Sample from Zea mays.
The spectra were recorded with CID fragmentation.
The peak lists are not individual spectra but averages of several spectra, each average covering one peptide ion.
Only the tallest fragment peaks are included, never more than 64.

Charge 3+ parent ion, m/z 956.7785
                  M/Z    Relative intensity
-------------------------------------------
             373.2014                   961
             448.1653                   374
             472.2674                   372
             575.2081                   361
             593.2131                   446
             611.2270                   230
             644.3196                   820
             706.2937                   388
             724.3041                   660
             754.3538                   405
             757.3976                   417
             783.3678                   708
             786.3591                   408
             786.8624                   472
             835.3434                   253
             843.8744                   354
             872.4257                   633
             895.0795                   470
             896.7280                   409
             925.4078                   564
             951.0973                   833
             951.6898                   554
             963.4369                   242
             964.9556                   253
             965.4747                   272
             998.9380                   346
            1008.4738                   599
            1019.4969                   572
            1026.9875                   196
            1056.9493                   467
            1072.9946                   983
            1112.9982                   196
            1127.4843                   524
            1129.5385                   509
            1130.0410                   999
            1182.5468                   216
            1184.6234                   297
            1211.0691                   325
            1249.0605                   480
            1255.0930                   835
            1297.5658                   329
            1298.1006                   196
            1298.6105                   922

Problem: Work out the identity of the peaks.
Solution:
- 373.2014: y3
- 472.2674: y4
- 644.3196: y6
- 757.3976: y7
- 872.4257: y8
- 1019.4969: y9
- 1182.5468: y10
- 1297.5658: y11
- 754.3538: y13(2+)
- 964.9556: y17(2+)
- 1008.4738: y18(2+)
- 1072.9946: y19(2+)
- 1129.5385: y20(2+)
- 1211.0691: y21(2+)
- 1298.1006: y23(2+)
- 448.1653: b5
- 611.2270: b6
- 724.3041: b7
- 786.3591: b15(2+)
- 843.8744: b16(2+)
- 925.4078: b17(2+)
- 998.9380: b18(2+)
- 1112.9982: b20(2+)
- 593.2131: b6-H2O
- 706.2937: b7-H2O
- 835.3434: b8-H2O
- 951.0973: precursor-NH3(3+)
- 786.8624: b15(2+) iso1
- 1130.0410: y20(2+) iso1

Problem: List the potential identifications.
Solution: DASSSYLESNHLGPIDYFDIGDVPEK
Est. probability: 0.99

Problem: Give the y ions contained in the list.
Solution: y3, y4, y6, y7, y8, y9, y10, y11, y13, y17, y18, y19, y20, y21 and y23.

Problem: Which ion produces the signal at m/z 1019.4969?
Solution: mz=1019.4969; ion=y9; description=the last 9 residues (FDIGDVPEK), charge 1+

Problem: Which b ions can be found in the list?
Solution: b5, b6, b7, b15, b16, b17, b18 and b20.